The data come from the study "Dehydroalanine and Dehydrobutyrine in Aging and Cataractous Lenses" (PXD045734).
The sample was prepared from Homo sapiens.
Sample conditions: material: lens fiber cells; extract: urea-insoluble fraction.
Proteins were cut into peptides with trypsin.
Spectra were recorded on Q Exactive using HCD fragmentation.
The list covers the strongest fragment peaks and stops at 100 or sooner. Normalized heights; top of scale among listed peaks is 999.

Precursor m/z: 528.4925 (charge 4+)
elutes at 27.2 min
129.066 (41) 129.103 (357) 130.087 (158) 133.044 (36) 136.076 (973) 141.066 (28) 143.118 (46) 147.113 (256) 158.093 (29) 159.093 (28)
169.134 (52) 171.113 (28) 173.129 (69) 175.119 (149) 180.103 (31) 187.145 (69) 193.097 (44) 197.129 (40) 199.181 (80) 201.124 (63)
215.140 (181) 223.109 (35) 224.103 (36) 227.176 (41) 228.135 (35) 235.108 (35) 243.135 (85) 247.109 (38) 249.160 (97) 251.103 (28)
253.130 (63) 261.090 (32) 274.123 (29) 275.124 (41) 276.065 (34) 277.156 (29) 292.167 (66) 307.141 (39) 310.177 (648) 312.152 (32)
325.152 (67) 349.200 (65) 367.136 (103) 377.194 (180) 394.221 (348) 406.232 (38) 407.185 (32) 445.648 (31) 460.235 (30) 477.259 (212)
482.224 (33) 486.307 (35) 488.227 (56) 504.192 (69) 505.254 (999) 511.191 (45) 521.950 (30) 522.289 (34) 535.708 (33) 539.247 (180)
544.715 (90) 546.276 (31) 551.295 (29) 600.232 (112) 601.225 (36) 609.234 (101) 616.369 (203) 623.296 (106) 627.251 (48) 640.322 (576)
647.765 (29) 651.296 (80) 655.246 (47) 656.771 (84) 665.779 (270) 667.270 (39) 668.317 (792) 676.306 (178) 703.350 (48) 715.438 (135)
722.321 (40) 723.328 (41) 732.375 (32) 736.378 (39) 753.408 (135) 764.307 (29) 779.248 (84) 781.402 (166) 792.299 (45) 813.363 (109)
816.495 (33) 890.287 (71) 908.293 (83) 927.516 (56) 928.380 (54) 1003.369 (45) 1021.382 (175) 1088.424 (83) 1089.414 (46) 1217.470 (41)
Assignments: 147.113 [y1], 310.177 [y2], 482.224 [y4], 539.247 [y5], 676.306 [y6], 813.363 [y7], 407.185 [y7++], 1088.424 [y9], 544.715 [y9++], 1217.470 [y10], 609.234 [y10++], 665.779 [y11++], 722.321 [y12++], 377.194 [b3], 505.254 [b4], 253.130 [b4++], 668.317 [b5], 781.402 [b6], 129.103 [y1-H2O], 130.087 [y1-NH3], 292.167 [y2-H2O], 535.708 [y9-H2O++], 600.232 [y10-H2O++], 656.771 [y11-H2O++], 488.227 [b4-NH3], 651.296 [b5-NH3], 349.200 [a3], 477.259 [a4], 640.322 [a5], 753.408 [a6], 199.181 [int IL-CO], 215.140 [int LE-CO], 227.176 [int IL], 243.135 [int LE], 249.160 [int YI-CO], 275.124 [int HH], 276.065 [int C[+57.0215]D], 277.156 [int YI], 367.136 [int HGGD], 133.044 [immonium C(cam)], 136.076 [immonium Y]
Candidate peptides:
1. RGYQYILEC[+57.0215]DHHGGDYK: 99%
PTMs: carbamidomethylation on C9 | Error: +3.9 ppm | Cleavages seen: 12 of 16 | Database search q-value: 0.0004 | From protein: Beta-crystallin A3 (CRYBA1, P05813) | Termini: one end was not made by the enzyme | Stretches of unproven order: R1-Y3, C9-D10, G14-D15